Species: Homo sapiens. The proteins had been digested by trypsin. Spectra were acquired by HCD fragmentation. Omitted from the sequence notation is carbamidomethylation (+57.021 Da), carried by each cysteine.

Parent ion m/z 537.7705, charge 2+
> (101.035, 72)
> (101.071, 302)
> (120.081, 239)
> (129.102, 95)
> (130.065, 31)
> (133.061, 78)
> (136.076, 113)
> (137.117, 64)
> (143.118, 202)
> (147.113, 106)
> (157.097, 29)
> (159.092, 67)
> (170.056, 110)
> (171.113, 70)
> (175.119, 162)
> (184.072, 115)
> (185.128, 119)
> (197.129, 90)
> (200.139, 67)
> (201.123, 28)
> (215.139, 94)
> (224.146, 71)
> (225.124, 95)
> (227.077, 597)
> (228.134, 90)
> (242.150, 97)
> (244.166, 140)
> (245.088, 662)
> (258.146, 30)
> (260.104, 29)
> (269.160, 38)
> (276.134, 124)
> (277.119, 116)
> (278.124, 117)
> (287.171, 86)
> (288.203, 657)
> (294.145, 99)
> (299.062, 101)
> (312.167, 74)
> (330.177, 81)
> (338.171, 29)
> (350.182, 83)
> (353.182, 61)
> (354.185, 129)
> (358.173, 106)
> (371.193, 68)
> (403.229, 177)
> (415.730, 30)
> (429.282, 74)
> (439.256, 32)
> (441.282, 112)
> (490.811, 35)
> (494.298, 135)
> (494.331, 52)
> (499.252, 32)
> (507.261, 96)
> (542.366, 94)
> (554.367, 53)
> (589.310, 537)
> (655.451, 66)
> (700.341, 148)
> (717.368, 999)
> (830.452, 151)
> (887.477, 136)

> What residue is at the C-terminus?
It is arginine (R).

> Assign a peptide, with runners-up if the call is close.
[Carbamyl]-GSGIQWDLR (0.99)

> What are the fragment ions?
[(717.368, "y5"), (245.088, "b3"), (288.203, "y2"), (227.077, "b3-H2O"), (589.310, "y4"), (101.071, "immonium Q"), (143.118, "internal-GI-CO"), (403.229, "y3"), (175.119, "y1"), (830.452, "y6"), (700.341, "y5-NH3"), (887.477, "y7"), (170.056, "b2-H2O"), (358.173, "b4"), (242.150, "internal-IQ"), (350.182, "y5-H2O++"), (330.177, "a4"), (101.035, "b1"), (171.113, "internal-GI"), (159.092, "immonium W"), (415.730, "y6++"), (258.146, "internal-SGI")]

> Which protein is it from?
NADH dehydrogenase [ubiquinone] iron-sulfur protein 2, mitochondrial (NDUFS2, O75306), residues 295 to 303.